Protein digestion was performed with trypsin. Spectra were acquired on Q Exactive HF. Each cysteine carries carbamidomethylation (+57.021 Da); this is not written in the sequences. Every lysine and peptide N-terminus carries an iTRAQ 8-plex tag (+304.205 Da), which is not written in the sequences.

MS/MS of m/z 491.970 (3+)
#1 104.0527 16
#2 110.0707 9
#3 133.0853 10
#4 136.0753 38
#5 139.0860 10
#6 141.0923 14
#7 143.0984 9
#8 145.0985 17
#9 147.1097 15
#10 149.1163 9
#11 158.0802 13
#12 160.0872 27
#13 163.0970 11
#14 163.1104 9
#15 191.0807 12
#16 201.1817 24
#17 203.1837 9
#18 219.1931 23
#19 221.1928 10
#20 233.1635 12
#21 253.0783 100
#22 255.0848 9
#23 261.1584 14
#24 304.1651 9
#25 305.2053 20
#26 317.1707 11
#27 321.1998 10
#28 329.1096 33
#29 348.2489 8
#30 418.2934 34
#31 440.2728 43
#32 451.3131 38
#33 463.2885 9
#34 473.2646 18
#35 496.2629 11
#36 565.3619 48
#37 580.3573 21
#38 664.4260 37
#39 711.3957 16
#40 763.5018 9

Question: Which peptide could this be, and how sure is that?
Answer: IFVVMEK, probability 99%

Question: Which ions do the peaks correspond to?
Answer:
m/z 565.3619: b2
m/z 451.3131: y1
m/z 664.4260: b3
m/z 418.2934: b1
m/z 580.3573: y2
m/z 711.3957: y3
m/z 104.0527: M immonium
m/z 763.5018: b4

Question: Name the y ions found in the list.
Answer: y1, y2 and y3.

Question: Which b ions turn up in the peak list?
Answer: b1, b2, b3 and b4.

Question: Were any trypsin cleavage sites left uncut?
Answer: None were missed.